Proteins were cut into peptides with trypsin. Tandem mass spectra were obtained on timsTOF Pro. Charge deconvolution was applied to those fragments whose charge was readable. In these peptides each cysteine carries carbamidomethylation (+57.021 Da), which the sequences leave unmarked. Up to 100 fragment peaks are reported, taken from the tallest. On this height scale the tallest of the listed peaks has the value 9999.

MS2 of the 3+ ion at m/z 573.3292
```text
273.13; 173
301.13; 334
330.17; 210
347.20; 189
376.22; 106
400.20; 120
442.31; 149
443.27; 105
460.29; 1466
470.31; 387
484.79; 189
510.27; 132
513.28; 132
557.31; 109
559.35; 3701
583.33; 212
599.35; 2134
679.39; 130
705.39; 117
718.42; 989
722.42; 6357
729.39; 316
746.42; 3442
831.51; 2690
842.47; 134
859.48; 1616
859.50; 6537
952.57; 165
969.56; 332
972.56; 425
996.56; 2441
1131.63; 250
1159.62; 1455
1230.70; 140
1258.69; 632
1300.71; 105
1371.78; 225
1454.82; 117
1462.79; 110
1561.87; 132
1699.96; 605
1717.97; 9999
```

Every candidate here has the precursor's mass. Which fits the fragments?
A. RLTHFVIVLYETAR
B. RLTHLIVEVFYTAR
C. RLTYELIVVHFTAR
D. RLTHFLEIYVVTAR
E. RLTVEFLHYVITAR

RLTVEFLHYVITAR, candidate E.

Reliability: firm
Assignments: 273.13 (int. HY-CO); 301.13 (int. HY); 330.17 (y3-NH3); 347.20 (y3); 376.22 (int. YVI); 400.20 (int. HYV); 442.31 (a4); 460.29 (y4); 470.31 (b4); 513.28 (int. LHYV); 559.35 (y5); 599.35 (b5); 705.39 (y6-NH3); 718.42 (a6); 722.42 (y6); 729.39 (b6-NH3); 746.42 (b6); 831.51 (a7); 842.47 (b7-NH3); 859.48 (y7); 859.50 (b7); 972.56 (y8); 996.56 (b8); 1131.63 (a9); 1159.62 (b9); 1230.70 (a10); 1258.69 (b10); 1371.78 (b11); 1454.82 (b12-H2O); 1561.87 (y13); 1717.97 (precursor)